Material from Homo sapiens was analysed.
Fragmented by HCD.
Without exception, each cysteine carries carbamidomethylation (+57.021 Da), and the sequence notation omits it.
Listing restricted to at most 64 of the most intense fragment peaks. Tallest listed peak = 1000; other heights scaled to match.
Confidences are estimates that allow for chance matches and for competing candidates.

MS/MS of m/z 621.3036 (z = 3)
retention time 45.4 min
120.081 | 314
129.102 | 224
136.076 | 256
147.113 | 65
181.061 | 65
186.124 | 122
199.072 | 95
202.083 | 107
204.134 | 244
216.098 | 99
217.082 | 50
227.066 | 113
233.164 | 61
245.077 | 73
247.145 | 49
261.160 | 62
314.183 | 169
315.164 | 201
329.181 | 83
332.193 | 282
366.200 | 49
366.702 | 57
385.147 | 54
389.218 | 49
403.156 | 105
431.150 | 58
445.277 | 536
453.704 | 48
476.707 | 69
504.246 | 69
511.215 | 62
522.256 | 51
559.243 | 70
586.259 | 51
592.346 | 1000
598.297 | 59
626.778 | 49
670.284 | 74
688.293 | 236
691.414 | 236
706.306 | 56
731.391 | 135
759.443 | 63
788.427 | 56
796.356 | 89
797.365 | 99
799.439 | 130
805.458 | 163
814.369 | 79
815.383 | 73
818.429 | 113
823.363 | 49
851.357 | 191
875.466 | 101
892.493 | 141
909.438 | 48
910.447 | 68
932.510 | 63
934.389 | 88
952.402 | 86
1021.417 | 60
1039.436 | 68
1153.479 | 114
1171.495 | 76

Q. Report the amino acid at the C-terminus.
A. Residue: lysine (K).

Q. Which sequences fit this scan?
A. EDGFKEYTSNVFLQGK (very strong, 99%)

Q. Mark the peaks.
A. imm. F at 120.081, y1-H2O+ at 129.102, imm. Y at 136.076, y1+ at 147.113, y2-H2O+ at 186.124, int(SN) at 202.083, y2+ at 204.134, a2+ at 217.082, b2-H2O+ at 227.066, int(FL-CO) at 233.164, b2+ at 245.077, int(VF) at 247.145, int(FL) at 261.160, y3-H2O+ at 314.183, y3-NH3+ at 315.164, y3+ at 332.193, int(FLQ) at 389.218, y4+ at 445.277, b8-H2O++ at 476.707, int(KEYT) at 522.256, y5+ at 592.346, b11-H2O++ at 626.778, b6-H2O+ at 688.293, y6+ at 691.414, b6+ at 706.306, y7-NH3+ at 788.427, y7+ at 805.458, b7-H2O+ at 851.357, y8-NH3+ at 875.466, y8+ at 892.493, b8-H2O+ at 952.402, b9-H2O+ at 1039.436, b10-H2O+ at 1153.479, b10+ at 1171.495